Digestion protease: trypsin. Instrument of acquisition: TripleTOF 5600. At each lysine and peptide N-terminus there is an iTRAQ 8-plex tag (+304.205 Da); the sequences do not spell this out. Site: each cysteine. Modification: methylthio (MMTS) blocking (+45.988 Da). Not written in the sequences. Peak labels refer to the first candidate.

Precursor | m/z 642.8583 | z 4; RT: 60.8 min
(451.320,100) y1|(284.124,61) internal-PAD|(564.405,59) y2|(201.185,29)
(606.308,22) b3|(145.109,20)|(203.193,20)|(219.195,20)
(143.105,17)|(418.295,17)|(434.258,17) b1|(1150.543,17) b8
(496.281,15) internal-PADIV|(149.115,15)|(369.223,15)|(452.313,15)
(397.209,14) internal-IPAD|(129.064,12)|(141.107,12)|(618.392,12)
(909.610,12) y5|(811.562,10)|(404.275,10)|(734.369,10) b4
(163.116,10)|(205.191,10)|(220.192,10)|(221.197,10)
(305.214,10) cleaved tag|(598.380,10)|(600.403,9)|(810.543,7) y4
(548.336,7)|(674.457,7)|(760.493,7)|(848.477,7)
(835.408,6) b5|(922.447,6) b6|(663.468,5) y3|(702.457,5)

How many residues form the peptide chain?
18 amino acid residues.

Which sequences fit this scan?
EGDQTSNNIPADIVFVLK
Match confidence: 99%